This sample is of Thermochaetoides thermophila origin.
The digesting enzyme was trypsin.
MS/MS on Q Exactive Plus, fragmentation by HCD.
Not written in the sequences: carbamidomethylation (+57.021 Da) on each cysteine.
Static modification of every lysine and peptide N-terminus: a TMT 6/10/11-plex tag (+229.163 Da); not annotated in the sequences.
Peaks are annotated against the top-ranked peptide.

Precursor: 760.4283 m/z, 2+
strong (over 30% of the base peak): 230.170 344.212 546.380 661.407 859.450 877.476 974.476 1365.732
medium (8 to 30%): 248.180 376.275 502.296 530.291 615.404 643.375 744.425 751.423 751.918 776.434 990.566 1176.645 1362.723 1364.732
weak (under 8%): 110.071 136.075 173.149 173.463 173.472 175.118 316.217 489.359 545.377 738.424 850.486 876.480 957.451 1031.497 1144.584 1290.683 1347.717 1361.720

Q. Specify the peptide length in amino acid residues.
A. Length: 9 residues.

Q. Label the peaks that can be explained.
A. y1+ at 376.275, y2+ at 489.359, y3+ at 546.380, y4+ at 661.407, y5+ at 776.434, y6+ at 877.476, y7+ at 990.566, y8+ at 1176.645, b1+ at 344.212, b2+ at 530.291, b3+ at 643.375, b4+ at 744.425, b5+ at 859.450, b6+ at 974.476, b7+ at 1031.497, b8+ at 1144.584, b6-NH3+ at 957.451, a1+ at 316.217, a2+ at 502.296, precursor-H2O++ at 751.423, precursor-NH3++ at 751.918, intact tag at 230.170

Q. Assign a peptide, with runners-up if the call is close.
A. NWLTDN(deam)GLK, probability 99%